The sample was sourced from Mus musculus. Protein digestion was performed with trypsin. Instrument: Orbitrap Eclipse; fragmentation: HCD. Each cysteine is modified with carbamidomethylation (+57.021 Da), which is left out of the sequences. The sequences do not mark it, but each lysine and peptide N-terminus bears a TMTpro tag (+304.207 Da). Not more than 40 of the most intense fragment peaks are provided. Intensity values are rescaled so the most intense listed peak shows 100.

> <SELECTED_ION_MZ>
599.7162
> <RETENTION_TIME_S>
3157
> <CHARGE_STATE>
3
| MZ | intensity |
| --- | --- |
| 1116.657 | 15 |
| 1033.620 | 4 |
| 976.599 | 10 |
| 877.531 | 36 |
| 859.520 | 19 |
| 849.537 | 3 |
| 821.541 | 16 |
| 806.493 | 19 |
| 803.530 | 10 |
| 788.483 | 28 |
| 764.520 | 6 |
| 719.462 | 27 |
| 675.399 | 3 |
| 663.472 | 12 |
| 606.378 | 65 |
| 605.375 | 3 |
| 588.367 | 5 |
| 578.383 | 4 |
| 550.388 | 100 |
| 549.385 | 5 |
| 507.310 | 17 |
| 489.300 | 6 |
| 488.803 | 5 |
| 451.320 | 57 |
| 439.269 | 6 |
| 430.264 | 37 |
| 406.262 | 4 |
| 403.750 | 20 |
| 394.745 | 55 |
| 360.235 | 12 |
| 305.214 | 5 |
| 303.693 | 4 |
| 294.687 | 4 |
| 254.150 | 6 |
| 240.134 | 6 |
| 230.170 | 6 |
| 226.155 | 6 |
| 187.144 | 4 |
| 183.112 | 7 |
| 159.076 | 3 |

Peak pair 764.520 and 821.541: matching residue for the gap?
A difference of 57.021 is observed; it matches glycine (G), residue mass 57.021.

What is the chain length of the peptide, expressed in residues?
Length: 12 residues.

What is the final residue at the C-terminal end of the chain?
That is lysine (K).

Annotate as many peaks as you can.
m/z 159.076: int. SA
m/z 305.214: cleaved tag
m/z 406.262: b1
m/z 451.320: y1
m/z 489.300: b2-H2O
m/z 507.310: b2
m/z 550.388: y2
m/z 578.383: a3
m/z 588.367: b3-H2O
m/z 606.378: b3
m/z 663.472: y3
m/z 719.462: b4
m/z 764.520: y4
m/z 788.483: b5-H2O
m/z 803.530: y5-H2O
m/z 806.493: b5
m/z 821.541: y5
m/z 849.537: a6
m/z 859.520: b6-H2O
m/z 877.531: b6
m/z 976.599: b7
m/z 1033.620: b8
m/z 1116.657: b9-H2O

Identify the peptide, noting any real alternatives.
- TTVISAVGTIVK, 0.99